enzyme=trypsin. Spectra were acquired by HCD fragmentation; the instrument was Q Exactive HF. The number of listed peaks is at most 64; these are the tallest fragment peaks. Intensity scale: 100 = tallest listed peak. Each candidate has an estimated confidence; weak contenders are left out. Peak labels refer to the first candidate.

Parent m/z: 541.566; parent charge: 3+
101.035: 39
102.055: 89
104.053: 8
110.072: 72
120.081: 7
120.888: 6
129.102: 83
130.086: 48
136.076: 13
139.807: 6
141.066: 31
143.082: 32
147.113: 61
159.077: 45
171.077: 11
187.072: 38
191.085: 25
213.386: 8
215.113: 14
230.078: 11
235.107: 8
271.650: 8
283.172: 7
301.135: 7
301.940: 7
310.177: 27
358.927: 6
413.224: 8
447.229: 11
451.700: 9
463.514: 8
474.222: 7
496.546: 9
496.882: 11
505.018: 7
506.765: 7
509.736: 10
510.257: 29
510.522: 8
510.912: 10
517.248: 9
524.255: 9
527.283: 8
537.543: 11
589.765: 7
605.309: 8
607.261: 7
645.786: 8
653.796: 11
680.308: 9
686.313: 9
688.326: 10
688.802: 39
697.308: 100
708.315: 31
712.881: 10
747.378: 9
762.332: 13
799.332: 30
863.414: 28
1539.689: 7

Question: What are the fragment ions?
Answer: 147.113 (y1 +K) | 310.177 (y2 +Y) | 447.229 (y3 +H) | 605.309 (y5 +GT) | 708.315 (y6 +C) | 589.765 (y10(2+)) | 653.796 (y11(2+) +Q) | 697.308 (y12(2+) +S) | 101.035 (b1 +(carb)-G) | 230.078 (b2 +E) | 301.135 (b5(2+) +SQR) | 129.102 (y1-H2O) | 130.086 (y1-NH3) | 451.700 (y8-NH3(2+)) | 688.802 (y12-NH3(2+)) | 141.066 (internal GT-H2O) | 159.077 (internal GT) | 102.055 (immonium E) | 110.072 (immonium H) | 136.076 (immonium Y)

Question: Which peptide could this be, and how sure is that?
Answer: (carb)-GESQRCPNCGTHYK, 85%

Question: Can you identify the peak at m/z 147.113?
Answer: The peak at m/z 147.113 belongs to y1, i.e. the last residue (K), charge 1+.

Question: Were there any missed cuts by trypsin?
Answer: 1, namely after R5.

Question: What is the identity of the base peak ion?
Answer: The ion y12(2+) accounts for m/z 697.308: the last 12 residues (SQRCPNCGTHYK), charge 2+.